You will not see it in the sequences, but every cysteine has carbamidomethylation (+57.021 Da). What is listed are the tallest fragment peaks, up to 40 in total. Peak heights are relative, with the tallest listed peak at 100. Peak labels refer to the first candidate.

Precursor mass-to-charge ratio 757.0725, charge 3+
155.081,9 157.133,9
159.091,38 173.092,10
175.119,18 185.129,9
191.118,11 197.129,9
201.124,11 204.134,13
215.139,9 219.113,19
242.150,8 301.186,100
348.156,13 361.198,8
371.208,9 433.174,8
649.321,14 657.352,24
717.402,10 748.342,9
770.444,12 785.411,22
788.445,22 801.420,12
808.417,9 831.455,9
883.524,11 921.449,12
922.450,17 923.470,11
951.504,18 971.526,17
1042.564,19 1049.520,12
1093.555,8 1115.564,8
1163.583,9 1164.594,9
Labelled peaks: [(204.134, "y2"), (301.186, "y3"), (657.352, "y7"), (770.444, "y8"), (883.524, "y9"), (717.402, "b8"), (788.445, "b9"), (951.504, "b10"), (923.470, "y19-NH3^2"), (649.321, "b13-H2O^2")]
Sequence: VLHGPAAAAYYNSALLGDALPGK
Confidence: high
PTMs: none
Molecular formula: C104H161N27O30
Share of listed intensity explained: 39%
Bonds covered: 8 of 22
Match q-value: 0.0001
Organism: Ruegeria pomeroyi
Observed mass: 2268.196 Da
Order not fixed by the main ion series: V1-A8, Y11-A14, G17-L20, G22-K23

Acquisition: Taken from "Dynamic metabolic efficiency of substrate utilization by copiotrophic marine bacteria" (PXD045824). Species in the dataset: Alteromonas macleodii and Ruegeria pomeroyi DSS-3. Enzyme used for proteolysis: trypsin. Source instrument: Orbitrap Fusion.